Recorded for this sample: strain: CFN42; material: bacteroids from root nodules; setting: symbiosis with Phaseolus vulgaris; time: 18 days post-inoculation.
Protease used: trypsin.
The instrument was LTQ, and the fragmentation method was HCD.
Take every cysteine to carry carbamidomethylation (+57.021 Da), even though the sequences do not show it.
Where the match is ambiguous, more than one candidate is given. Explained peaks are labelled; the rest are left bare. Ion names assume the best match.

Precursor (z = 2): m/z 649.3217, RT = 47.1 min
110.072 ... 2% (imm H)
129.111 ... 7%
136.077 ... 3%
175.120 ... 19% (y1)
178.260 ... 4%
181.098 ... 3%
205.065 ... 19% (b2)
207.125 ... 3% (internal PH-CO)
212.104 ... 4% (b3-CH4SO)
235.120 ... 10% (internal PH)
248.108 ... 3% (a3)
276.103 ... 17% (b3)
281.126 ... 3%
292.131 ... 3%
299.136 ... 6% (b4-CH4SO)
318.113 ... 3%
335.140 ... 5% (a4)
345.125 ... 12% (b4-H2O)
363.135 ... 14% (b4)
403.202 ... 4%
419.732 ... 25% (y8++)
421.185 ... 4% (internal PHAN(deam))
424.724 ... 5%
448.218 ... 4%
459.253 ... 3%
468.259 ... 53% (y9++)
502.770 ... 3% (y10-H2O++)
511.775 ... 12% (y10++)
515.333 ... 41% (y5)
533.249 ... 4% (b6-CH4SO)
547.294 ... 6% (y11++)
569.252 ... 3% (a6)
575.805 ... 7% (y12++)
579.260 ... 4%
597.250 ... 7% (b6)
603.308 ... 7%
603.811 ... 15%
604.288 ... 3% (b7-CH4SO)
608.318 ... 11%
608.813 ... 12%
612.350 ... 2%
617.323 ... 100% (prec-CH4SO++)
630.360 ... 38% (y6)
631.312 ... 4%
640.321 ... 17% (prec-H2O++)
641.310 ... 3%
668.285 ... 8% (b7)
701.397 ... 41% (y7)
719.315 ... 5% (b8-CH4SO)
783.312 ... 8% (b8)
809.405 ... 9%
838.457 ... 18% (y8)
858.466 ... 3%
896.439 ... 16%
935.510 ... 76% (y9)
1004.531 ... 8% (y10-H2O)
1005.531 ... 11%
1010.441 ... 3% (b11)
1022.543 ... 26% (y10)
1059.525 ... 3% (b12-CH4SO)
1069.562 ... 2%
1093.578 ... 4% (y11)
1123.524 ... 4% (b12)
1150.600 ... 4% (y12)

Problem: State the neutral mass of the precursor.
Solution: 1296.629 Da [(m/z − 1.00728) × 2].

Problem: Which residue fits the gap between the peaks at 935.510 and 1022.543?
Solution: Here the gap is 87.033, a match for serine (S) with its residue mass of 87.032.

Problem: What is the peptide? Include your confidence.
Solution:
1. M(ox)GASPHAN(deam)GGLLR (confident)

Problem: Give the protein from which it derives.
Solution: Probable phosphoketolase (RHE_CH03442, Q2K4N7), residues 363 to 375.

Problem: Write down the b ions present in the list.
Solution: b2, b3, b4, b6, b7, b8, b11 and b12.

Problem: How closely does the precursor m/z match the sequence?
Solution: The deviation from the calculated m/z of 649.3195 is +3.4 ppm.

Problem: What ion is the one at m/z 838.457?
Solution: m/z 838.457 corresponds to y8, i.e. the last 8 residues (HANGGLLR), charge 1+.